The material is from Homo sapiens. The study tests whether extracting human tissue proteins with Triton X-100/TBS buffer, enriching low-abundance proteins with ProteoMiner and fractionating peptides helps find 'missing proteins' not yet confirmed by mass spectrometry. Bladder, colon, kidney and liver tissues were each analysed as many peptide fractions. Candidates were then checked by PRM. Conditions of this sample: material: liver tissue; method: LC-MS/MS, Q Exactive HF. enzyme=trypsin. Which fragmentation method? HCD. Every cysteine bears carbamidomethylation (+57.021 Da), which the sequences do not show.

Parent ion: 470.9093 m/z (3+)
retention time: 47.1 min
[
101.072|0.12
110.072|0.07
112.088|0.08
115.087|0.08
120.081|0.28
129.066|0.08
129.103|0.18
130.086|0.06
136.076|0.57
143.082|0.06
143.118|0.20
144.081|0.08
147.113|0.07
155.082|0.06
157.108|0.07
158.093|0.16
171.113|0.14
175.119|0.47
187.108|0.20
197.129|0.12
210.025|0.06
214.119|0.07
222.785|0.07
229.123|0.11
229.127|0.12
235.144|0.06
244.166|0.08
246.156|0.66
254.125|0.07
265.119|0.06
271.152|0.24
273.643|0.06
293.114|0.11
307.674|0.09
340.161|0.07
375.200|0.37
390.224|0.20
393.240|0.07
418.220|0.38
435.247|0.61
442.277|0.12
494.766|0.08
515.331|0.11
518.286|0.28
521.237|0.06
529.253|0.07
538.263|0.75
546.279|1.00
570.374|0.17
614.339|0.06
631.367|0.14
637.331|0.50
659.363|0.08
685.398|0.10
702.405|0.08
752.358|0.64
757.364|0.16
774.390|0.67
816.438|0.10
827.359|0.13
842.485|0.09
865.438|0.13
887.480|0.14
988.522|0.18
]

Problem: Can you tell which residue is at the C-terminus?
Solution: R, arginine.

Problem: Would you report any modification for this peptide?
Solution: No, there is none to report.

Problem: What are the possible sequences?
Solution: RNFQIDVYEAR
How sure: almost certain, 99%
Competing matches: nothing close

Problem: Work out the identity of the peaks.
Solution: imm(Q) 101.072 | imm(R-NH3) 112.088 | imm(F) 120.081 | imm(Y) 136.076 | y1-H2O 157.108 | y1-NH3 158.093 | y1 175.119 | y2-NH3 229.127 | y2 246.156 | b2-NH3 254.125 | internal YE-CO 265.119 | b2 271.152 | b4++ 273.643 | internal YE 293.114 | y3 375.200 | a3 390.224 | b3 418.220 | a4 518.286 | y4-NH3 521.237 | b4-NH3 529.253 | y4 538.263 | b4 546.279 | a5 631.367 | y5 637.331 | b5 659.363 | y6 752.358 | b6-NH3 757.364 | b6 774.390 | y7 865.438

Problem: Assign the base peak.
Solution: Identity of m/z 546.279: b4 - the first 4 residues (RNFQ), charge 1+.

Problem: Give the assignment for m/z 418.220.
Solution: m/z 418.220 = b3; the first 3 residues (RNF), charge 1+.

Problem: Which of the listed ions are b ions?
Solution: b2, b3, b4, b5 and b6.

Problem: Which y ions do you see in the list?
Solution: y1, y2, y3, y4, y5, y6 and y7.